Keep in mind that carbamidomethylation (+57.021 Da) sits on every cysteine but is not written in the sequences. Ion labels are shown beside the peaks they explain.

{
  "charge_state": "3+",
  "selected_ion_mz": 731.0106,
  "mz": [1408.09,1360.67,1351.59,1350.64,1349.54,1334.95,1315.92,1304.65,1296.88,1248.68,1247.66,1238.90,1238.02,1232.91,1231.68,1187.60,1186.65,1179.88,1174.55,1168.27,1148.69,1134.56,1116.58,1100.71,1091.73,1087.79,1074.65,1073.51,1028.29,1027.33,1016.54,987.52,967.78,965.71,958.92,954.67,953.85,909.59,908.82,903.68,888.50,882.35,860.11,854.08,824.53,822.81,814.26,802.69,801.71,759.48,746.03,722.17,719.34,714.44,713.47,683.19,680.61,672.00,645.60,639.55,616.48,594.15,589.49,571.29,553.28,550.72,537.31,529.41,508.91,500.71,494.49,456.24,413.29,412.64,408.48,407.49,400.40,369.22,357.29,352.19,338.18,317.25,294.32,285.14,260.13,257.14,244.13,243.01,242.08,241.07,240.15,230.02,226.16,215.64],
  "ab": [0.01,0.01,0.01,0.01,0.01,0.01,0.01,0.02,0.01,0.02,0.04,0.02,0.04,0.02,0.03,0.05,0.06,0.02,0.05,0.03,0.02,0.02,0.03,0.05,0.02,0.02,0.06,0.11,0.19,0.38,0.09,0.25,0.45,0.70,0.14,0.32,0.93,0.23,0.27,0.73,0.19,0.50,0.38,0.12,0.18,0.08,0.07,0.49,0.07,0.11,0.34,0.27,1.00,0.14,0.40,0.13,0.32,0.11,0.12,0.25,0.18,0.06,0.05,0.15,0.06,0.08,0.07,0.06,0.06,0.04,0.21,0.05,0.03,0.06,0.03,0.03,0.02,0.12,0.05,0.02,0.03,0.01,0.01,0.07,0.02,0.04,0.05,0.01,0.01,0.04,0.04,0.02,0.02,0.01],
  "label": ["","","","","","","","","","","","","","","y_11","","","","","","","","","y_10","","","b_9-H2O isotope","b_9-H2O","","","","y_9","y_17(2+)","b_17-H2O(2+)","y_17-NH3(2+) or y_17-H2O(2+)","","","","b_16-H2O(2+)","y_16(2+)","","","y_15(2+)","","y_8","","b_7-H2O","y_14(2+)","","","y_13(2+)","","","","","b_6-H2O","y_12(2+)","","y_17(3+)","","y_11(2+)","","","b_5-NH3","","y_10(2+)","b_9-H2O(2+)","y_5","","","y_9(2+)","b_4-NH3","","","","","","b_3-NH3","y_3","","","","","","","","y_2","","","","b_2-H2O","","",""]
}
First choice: QEQSDLMQMIYGTHGDIPK
Match confidence: 99%
Mods: none; Formula: C93H147N25O32S2; Calculated mass: 2190.0085 Da; Precursor error: +0.7 ppm; Share of listed intensity explained: 47%; Bond coverage: 13 of 18; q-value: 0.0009; Protein's organism: Staphylococcus aureus

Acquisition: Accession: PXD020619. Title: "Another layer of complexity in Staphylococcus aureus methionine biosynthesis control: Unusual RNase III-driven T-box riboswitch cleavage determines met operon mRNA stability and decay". Derived from Staphylococcus aureus subsp. aureus str. Newman. Protease used: trypsin. The fragment scans are low resolution (about ±0.5 m/z).